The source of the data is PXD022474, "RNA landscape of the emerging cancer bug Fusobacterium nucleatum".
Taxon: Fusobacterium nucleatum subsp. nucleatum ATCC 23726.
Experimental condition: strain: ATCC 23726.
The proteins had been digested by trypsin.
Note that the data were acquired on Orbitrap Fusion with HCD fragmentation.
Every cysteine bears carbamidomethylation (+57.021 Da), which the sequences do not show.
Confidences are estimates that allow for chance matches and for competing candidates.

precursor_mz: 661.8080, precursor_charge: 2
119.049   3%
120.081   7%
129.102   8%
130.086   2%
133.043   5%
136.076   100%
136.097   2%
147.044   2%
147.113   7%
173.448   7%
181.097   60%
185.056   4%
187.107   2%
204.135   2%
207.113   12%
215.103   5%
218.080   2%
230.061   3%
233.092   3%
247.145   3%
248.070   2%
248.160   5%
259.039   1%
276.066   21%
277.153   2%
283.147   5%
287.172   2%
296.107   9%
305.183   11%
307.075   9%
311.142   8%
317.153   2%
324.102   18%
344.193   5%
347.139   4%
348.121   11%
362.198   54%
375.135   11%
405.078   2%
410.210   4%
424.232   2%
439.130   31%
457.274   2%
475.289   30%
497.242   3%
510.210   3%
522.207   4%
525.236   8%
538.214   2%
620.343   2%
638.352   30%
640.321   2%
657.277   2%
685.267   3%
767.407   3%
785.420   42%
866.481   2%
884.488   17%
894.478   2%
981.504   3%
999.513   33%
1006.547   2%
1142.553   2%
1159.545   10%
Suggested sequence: YCDVFYIGGTK
Confidence: high
Lower-ranked matches: nothing close
Calculated monoisotopic mass: 1321.6013 Da
Precursor mass error: +0.1 ppm
Bonds covered: 10 of 10
Protein: Beta-eliminating lyase (ltaE, D5RDS2)
Taxon: Fusobacterium nucleatum
Measured neutral mass: 1321.601 Da
Order not fixed by the main ion series: none
Fragment matches:
120.081,immonium F
129.102,y1-H2O
130.086,y1-NH3
133.043,immonium C(cam)
136.076,immonium Y
147.113,y1
187.107,internal DV-CO
215.103,internal DV
247.145,internal VF
248.070,internal CD-CO
248.160,y2
276.066,internal CD
277.153,internal YI
283.147,internal FY-CO
287.172,y3-H2O
296.107,a2
305.183,y3
311.142,internal FY
324.102,b2
344.193,y4-H2O
362.198,y4
375.135,internal CDV
410.210,internal VFY
439.130,b3
457.274,y5-H2O
475.289,y5
525.236,internal DVFY
620.343,y6-H2O
638.352,y6
685.267,b5
767.407,y7-H2O
785.420,y7
866.481,y8-H2O
884.488,y8
981.504,y9-H2O
999.513,y9
1159.545,y10